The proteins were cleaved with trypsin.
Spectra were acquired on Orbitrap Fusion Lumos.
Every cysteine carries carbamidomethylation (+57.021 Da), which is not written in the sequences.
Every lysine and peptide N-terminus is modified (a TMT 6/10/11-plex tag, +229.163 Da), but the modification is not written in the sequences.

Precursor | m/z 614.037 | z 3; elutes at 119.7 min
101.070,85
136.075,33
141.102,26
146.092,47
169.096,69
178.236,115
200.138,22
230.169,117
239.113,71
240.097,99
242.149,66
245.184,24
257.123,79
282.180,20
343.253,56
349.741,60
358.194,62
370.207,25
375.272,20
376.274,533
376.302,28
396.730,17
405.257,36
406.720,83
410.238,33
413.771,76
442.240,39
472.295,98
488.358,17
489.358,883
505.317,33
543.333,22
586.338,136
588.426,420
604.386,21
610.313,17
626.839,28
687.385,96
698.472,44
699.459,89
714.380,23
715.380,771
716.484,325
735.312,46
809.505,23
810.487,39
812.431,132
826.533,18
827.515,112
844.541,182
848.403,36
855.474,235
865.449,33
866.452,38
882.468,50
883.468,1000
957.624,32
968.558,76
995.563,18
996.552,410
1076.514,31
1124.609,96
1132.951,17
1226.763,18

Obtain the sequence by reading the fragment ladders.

Precursor record: m/z 614.037 | charge 3+ | neutral mass 1839.089 Da.

y ladder, read from the C-terminal end, beginning with water plus a proton (19.018):
y1 376.274: +357.256 = K(+229.16)
y2 489.358: +113.084 = L/I
y3 588.426: +99.068 = V
y4 716.484: +128.058 = Q
y5 844.541: +128.057 = Q
y6 957.624: +113.083 = L/I
From: last y ion; to: whole peptide (MH+); difference: 882.47 = residues left unassigned

b-ion ladder, read starting at the N-terminus, from a single proton (1.007):
b1 343.253: +342.246 = L/I with the terminal +229.16
b2 472.295: +129.042 = E
b3 586.338: +114.043 = N
b4 715.380: +129.042 = E
b5 812.431: +97.051 = P
b6 883.468: +71.037 = A
b7 996.552: +113.084 = L/I
b8 1124.609: +128.057 = Q

The spectrum is assigned to LENEPAIQQVLK, calculated mass 1839.087 Da. The steps do not tell L from I, so the letters chosen there are not shown by the ladders.

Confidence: confident, 99%
Assignments: {"y(1)": 376.274, "y(2)": 489.358, "y(2)++": 245.184, "y(3)": 588.426, "y(4)": 716.484, "y(5)": 844.541, "y(6)": 957.624, "b(1)": 343.253, "b(2)": 472.295, "b(3)": 586.338, "b(4)": 715.380, "b(5)": 812.431, "b(6)": 883.468, "b(7)": 996.552, "b(8)": 1124.609, "y(4)-H2O": 698.472, "y(4)-NH3": 699.459, "y(5)-NH3": 827.515, "a(4)": 687.385, "a(6)": 855.474, "a(7)": 968.558, "int(PA-CO)": 141.102, "int(PA)": 169.096, "int(IQ)": 242.149, "int(QQ)": 257.123, "int(PAI)": 282.180, "int(IQQ)": 370.207, "int(PAIQ)": 410.238, "immonium Q": 101.070, "tag ion": 230.169}